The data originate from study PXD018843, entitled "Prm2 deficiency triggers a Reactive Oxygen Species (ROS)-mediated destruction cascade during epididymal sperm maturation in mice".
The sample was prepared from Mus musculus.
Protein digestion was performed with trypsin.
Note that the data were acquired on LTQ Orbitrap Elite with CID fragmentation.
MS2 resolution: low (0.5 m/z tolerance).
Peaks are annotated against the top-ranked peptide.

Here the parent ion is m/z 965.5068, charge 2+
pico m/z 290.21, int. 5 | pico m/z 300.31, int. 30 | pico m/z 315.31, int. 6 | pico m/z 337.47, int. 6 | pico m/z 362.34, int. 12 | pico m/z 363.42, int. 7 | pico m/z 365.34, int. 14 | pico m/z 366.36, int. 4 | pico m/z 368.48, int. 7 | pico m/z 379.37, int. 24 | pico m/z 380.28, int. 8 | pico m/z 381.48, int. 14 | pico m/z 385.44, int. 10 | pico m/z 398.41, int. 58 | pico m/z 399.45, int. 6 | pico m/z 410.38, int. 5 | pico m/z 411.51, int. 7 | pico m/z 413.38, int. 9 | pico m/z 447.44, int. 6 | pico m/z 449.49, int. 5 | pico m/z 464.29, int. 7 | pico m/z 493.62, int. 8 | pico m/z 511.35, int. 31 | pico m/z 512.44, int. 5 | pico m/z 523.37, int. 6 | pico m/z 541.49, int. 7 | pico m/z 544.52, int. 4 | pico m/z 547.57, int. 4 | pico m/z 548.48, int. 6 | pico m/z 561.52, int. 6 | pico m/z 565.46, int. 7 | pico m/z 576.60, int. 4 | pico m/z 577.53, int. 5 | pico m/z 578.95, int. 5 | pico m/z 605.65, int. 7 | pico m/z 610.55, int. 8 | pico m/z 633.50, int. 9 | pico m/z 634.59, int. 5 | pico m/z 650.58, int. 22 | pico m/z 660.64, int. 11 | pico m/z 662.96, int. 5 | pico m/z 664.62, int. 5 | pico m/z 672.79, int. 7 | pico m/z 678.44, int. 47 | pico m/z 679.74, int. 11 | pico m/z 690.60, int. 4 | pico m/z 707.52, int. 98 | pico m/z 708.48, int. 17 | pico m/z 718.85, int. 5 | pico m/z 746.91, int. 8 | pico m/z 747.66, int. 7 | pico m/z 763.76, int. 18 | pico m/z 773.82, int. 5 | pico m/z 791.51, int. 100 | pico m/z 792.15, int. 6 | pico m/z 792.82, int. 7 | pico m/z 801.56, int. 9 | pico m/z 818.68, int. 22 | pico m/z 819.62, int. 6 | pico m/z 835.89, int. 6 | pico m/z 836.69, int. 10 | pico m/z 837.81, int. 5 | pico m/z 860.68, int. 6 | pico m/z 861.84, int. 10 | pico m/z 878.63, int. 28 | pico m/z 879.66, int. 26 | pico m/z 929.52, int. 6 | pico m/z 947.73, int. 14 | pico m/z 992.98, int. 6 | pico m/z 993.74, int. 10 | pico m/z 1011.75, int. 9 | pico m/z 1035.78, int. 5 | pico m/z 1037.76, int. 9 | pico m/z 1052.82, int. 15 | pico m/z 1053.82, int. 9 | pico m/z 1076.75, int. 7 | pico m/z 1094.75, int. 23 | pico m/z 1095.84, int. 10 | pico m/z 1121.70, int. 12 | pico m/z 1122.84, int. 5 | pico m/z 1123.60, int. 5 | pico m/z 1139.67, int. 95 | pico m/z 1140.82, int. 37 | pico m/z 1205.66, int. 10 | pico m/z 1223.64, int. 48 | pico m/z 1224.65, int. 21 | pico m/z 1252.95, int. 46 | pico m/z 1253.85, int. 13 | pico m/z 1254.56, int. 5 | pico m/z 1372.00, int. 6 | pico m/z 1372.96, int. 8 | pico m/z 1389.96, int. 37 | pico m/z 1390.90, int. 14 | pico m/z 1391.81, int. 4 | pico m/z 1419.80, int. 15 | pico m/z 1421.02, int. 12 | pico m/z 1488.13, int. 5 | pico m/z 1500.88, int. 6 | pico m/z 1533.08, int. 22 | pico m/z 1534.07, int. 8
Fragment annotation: b7 at 791.51, y6 at 707.52, y10 at 1139.67, y3 at 398.41, b11 at 1223.64, b6 at 678.44, y11 at 1252.95, y10 iso1 at 1140.82, y12 at 1389.96, y4 at 511.35, b3 at 300.31, b8 at 878.63, b10 at 1094.75, a6 at 650.58, y7-H2O at 818.68, b14 at 1533.08, b11 iso1 at 1224.65, y6 iso1 at 708.48, b13 at 1419.80, y9 at 1052.82, b9-H2O or y8-H2O at 947.73, y12 iso1 at 1390.90, y11 iso1 at 1253.85, y10-H2O at 1121.70, b6-H2O at 660.64, y7 at 836.69, a4 at 385.44, b11-H2O at 1205.66, b10 iso1 at 1095.84, y9 iso1 at 1053.82, b4 at 413.38, b14 iso1 at 1534.07, y5 at 610.55, b10-H2O at 1076.75, b5 at 541.49, b5-H2O at 523.37, y13-NH3 at 1500.88, b8-H2O at 860.68, y3 iso1 at 399.45, y4 iso1 at 512.44, y9-NH3 at 1035.78, y10-H2O iso1 at 1122.84, y7 iso1 at 837.81, y6-NH3 at 690.60
Top hit: GELIQHISSEEPVLHNK
Confidence in the match: 99%
PTMs: none | Precursor mass error: +1.8 ppm | Cleavages seen: 11 of 16 | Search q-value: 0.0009 | Source protein: L-lactate dehydrogenase (Ldhal6b, Q8BVP2) | Residues: 56-72 | Protein's organism: Mus musculus